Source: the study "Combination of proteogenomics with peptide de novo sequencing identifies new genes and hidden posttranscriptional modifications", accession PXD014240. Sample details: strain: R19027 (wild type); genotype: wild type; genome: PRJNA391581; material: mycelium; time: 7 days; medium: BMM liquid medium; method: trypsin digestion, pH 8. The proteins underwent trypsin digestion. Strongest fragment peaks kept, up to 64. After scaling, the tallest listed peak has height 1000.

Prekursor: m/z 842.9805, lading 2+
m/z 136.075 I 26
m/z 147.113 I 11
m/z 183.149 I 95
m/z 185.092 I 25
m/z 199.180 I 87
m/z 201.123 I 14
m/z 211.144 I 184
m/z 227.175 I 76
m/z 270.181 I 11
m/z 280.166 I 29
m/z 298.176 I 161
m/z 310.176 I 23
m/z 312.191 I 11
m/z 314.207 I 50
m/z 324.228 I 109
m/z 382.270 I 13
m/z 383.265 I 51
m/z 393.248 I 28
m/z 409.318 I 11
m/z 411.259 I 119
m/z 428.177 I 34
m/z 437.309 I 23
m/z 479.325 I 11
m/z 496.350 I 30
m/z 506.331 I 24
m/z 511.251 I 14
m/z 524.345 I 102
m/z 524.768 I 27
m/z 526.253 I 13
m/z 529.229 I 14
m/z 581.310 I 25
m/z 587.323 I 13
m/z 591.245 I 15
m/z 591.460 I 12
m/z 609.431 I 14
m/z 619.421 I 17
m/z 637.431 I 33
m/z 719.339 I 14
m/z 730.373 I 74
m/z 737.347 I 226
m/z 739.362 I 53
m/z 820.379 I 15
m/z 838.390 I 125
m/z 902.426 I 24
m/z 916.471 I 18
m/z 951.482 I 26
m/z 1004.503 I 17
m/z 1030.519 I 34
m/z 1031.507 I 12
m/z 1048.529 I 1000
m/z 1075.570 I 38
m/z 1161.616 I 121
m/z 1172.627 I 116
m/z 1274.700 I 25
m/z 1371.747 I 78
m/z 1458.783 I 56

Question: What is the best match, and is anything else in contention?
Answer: IISPLLPITPNTDYK (0.99)

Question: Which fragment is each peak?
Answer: 136.08: imm(Y), 147.11: y1, 183.15: int(PL-CO), 185.09: int(SP), 199.18: a2, 201.12: int(IS), 211.14: int(PL), 227.18: b2, 280.17: int(ISP-H2O), 298.18: int(ISP), 310.18: y2, 312.19: int(PIT), 314.21: b3, 324.23: int(PLL), 383.27: a4, 393.25: b4-H2O, 411.26: b4, 428.18: int(PNTD), 437.31: int(LLPI), 496.35: a5, 506.33: b5-H2O, 524.35: b5, 524.77: y9++, 526.25: y4, 581.31: y10++, 609.43: a6, 619.42: b6-H2O, 637.43: b6, 719.34: y6-H2O, 737.35: y6, 820.38: y7-H2O, 838.39: y7, 951.48: y8, 1030.52: y9-H2O, 1031.51: y9-NH3, 1048.53: y9, 1161.62: y10, 1274.70: y11, 1371.75: y12, 1458.78: y13

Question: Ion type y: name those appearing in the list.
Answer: y1, y2, y4, y6, y7, y8, y9, y10, y11, y12 and y13.

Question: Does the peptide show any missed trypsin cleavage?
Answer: It has none.

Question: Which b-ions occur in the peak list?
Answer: b2, b3, b4, b5 and b6.

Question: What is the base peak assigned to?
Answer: The peak at m/z 1048.529 is y9: the last 9 residues (PITPNTDYK), charge 1+.